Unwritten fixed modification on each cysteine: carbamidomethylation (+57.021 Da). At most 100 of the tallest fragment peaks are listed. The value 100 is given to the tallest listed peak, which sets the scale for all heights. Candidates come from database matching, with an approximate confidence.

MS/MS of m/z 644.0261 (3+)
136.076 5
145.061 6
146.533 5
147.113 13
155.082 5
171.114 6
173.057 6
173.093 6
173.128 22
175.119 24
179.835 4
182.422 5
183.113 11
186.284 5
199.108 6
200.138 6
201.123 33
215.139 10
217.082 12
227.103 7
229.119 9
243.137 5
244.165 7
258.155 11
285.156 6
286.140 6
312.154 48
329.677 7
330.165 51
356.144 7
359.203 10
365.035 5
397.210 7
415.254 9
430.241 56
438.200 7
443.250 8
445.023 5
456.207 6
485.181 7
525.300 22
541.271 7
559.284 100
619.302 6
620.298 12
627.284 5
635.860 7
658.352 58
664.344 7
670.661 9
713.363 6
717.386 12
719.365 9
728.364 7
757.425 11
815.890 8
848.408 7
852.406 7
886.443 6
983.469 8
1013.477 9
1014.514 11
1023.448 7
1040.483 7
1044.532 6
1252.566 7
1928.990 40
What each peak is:
136.076	imm Y
147.113	y1
171.114	b2
173.128	y3++
635.860	y12++
717.386	b7
Likeliest peptide: LGVQVYGPGKTEQEVVVK
Posterior probability: 90%
Cleavages seen: 5 of 17
From protein: Calponin-homology (CH) domain-containing protein (NEMVEDRAFT_v1g239614, A7RNL3)

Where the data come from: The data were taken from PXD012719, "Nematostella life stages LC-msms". The sample was prepared from Nematostella vectensis. Digestion of the proteins employed trypsin. Run on Q Exactive. These are deconvoluted peaks, so an ion of higher charge, the precursor included, can appear at its 1+ m/z.